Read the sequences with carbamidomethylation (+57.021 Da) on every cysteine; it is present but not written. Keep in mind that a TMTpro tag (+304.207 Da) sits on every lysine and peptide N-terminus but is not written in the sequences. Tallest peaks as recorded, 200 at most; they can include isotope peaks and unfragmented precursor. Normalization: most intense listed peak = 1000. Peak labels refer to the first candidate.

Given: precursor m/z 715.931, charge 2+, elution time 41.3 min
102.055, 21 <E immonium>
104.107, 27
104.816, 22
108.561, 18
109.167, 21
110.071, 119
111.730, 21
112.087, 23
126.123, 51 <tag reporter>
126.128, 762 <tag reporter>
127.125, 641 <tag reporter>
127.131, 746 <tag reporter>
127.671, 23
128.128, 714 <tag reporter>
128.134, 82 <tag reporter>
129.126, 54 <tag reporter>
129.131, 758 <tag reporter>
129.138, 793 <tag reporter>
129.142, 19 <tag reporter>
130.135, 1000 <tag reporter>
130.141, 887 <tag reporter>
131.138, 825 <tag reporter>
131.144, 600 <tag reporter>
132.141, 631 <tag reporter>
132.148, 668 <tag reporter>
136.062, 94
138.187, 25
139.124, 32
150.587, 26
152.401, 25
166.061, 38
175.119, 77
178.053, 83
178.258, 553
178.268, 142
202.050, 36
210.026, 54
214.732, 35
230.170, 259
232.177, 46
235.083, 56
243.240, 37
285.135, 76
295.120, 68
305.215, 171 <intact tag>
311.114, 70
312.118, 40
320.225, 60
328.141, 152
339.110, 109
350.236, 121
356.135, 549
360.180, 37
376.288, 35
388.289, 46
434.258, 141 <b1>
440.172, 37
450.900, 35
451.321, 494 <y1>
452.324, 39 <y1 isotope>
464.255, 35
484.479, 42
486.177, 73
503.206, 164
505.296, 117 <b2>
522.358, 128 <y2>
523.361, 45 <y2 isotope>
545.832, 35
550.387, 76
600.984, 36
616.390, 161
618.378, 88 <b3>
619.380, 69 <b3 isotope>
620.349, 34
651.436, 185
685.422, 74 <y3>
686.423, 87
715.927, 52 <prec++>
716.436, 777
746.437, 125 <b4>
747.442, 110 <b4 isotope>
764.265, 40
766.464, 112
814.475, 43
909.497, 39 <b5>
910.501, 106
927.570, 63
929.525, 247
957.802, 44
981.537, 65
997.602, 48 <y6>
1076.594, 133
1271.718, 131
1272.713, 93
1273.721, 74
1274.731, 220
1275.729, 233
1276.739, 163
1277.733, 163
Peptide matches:
#1 EALQYAK [firm, 98%]
Modifications: only the fixed ones
Elemental formula: C53[13C]14H109N11[15N]4O18
Calculated mass: 1429.8426 Da
Explained intensity: 61%
Backbone bonds with an ion: 6 of 6
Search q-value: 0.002
Protein's organism: Mus musculus

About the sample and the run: The sample is from Mus musculus. The sample: material: heart. Digestion protease: trypsin. These are HCD spectra acquired on Orbitrap Fusion Lumos.